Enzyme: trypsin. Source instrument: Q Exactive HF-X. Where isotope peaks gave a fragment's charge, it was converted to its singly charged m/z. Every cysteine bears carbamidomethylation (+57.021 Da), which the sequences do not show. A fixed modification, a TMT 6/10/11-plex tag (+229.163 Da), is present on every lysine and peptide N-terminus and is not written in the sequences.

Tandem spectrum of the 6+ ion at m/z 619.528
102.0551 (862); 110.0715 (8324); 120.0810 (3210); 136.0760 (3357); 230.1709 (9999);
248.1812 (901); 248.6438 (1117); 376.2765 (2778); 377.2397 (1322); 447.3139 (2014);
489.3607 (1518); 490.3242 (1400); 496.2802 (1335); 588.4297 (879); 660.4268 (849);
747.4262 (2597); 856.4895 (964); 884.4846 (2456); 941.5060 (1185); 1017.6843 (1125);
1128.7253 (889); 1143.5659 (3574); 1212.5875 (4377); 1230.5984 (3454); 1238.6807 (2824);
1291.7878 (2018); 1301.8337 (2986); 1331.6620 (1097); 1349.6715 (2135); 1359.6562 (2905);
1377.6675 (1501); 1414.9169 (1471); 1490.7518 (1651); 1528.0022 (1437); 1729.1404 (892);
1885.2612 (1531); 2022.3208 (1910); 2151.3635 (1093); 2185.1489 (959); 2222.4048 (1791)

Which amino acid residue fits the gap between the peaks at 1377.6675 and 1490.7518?
Between the peaks lies a gap of 113.0843, matching leucine or isoleucine (L/I), for which the residue mass is 113.0841.

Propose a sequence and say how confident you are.
FLQEHGSDSFLAEHKLLGNIKNVAK - very high

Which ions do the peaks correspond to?
| m/z | ion |
|---|---|
| 102.06 | immonium E |
| 110.07 | immonium H |
| 120.08 | immonium F |
| 230.17 | cleaved tag |
| 376.28 | y1 |
| 377.24 | b1 |
| 447.31 | y2 |
| 490.32 | b2 |
| 660.43 | y4 |
| 747.43 | b4 |
| 856.49 | a5 |
| 884.48 | b5 |
| 941.51 | b6 |
| 1017.68 | y5 |
| 1143.57 | b8 |
| 1212.59 | b9-H2O |
| 1230.60 | b9 |
| 1301.83 | y8 |
| 1349.67 | a10 |
| 1359.66 | b10-H2O |
| 1377.67 | b10 |
| 1414.92 | y9 |
| 1490.75 | b11 |
| 1528.00 | y10 |
| 1885.26 | y11 |
| 2022.32 | y12 |
| 2151.36 | y13 |
| 2185.15 | b15 |
| 2222.40 | y14 |

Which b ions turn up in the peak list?
b1, b2, b4, b5, b6, b8, b9, b10, b11 and b15.

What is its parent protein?
Peptidyl-prolyl cis-trans isomerase FKBP3 (FKBP3, Q00688), residues 28 to 52.

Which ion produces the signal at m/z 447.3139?
Ion: y2. m/z: 447.3139. Corresponds to the last 2 residues (AK), charge 1+.

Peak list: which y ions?
y1, y2, y4, y5, y8, y9, y10, y11, y12, y13 and y14.